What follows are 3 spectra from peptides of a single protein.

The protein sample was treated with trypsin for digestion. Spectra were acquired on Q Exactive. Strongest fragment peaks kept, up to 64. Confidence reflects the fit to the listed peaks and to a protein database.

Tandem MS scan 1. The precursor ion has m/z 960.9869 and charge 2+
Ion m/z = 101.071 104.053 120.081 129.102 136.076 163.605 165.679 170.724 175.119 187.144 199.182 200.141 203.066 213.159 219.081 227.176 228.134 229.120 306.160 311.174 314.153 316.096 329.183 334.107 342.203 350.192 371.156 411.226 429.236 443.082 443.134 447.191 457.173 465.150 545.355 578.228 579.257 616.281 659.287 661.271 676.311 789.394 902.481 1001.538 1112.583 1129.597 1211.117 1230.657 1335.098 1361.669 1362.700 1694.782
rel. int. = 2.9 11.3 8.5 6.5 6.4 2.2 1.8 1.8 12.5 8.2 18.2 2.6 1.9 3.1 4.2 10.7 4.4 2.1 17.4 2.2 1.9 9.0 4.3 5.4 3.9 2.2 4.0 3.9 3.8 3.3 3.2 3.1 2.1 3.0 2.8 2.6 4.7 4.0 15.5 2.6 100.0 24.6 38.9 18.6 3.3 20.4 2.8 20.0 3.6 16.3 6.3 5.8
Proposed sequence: IIDSMMTQVLLPGSEMR
Reliability: 99%
Explained peaks: 101.071 -> Imm-Q, 104.053 -> Imm-M, 175.119 -> y1, 199.182 -> a2, 200.141 -> int. QV-CO, 203.066 -> int. DS, 213.159 -> int. VL, 219.081 -> int. SM, 227.176 -> b2, 228.134 -> int. QV, 229.120 -> int. ID, 306.160 -> y2, 311.174 -> int. TQV-H2O, 316.096 -> int. DSM-H2O, 329.183 -> int. TQV, 334.107 -> int. DSM, 342.203 -> b3, 371.156 -> int. PGSE, 411.226 -> b4-H2O, 429.236 -> b4, 447.191 -> int. IDSM, 465.150 -> int. DSMM, 579.257 -> y5, 659.287 -> y6-NH3, 676.311 -> y6, 789.394 -> y7, 902.481 -> y8, 1001.538 -> y9, 1112.583 -> y10-NH3, 1129.597 -> y10, 1230.657 -> y11, 1694.782 -> y15

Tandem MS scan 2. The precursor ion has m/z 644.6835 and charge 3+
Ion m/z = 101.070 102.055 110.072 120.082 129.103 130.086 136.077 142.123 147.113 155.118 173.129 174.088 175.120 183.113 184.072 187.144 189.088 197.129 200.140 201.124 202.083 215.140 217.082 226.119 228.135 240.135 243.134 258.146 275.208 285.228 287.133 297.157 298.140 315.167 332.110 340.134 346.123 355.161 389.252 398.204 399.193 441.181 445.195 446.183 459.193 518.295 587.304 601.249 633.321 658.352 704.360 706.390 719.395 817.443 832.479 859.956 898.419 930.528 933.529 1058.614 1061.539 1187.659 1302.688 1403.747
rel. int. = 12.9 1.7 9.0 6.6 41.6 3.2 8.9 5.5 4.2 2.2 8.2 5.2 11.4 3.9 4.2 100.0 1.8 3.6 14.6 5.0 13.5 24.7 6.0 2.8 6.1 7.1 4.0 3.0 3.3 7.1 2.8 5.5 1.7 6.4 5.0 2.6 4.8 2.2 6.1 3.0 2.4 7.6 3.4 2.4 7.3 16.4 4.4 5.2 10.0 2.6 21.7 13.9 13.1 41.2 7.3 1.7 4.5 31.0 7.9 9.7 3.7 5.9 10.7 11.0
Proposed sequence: TLNSITDEKILADETLR
Reliability: 99%
Explained peaks: 102.055 -> Imm-E, 173.129 -> int. SI-CO, 174.088 -> int. NS-CO, 175.120 -> y1, 183.113 -> int. SI-H2O, 184.072 -> int. NS-H2O, 187.144 -> a2, 189.088 -> int. TD-CO, 197.129 -> b2-H2O, 200.140 -> int. LN-CO, 201.124 -> int. SI, 202.083 -> int. NS, 215.140 -> b2, 217.082 -> int. TD, 228.135 -> int. LN, 240.135 -> int. EK-H2O, 258.146 -> int. EK, 297.157 -> int. LNS-H2O, 315.167 -> int. LNS, 346.123 -> int. TDE, 389.252 -> y3, 398.204 -> b4-H2O, 399.193 -> b4-NH3, 518.295 -> y4, 633.321 -> y5, 704.360 -> y6, 817.443 -> y7, 930.528 -> y8, 1058.614 -> y9, 1187.659 -> y10, 1302.688 -> y11, 1403.747 -> y12

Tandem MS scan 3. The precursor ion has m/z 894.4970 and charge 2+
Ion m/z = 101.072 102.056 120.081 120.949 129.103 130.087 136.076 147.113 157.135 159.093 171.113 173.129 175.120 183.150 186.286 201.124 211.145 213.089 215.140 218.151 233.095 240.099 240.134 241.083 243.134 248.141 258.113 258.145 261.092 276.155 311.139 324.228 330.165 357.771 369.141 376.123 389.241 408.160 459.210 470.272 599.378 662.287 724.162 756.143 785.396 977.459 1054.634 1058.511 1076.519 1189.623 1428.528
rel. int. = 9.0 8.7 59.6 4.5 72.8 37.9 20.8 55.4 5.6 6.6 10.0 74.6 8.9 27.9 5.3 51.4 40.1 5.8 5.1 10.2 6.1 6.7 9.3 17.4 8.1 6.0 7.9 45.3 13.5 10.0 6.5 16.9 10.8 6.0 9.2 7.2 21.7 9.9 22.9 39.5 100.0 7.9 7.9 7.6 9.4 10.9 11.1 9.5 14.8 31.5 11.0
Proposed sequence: SLEEQFKDVLPLLEK
Reliability: 99%
Explained peaks: 101.072 -> Imm-Q, 102.056 -> Imm-E, 120.081 -> Imm-F, 129.103 -> y1-H2O, 130.087 -> y1-NH3, 147.113 -> y1, 173.129 -> a2, 183.150 -> int. LP-CO, 201.124 -> b2, 211.145 -> int. LP, 215.140 -> int. LE-CO, 243.134 -> int. LE, 258.145 -> y2-H2O, 276.155 -> y2, 324.228 -> int. LPL, 330.165 -> b3, 389.241 -> y3, 459.210 -> b4, 599.378 -> y5, 977.459 -> b8, 1058.511 -> b9-H2O, 1076.519 -> b9, 1189.623 -> b10

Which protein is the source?
1-acyl-sn-glycerol-3-phosphate acyltransferase (FUT82_00990, A0A0B7GYV1, Treponema phagedenis).

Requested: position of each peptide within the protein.
SLEEQFKDVLPLLEK (5-19), IIDSMMTQVLLPGSEMR (43-59), TLNSITDEKILADETLR (142-158).

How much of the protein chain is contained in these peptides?
Of 294 residues, they cover 49 (17%).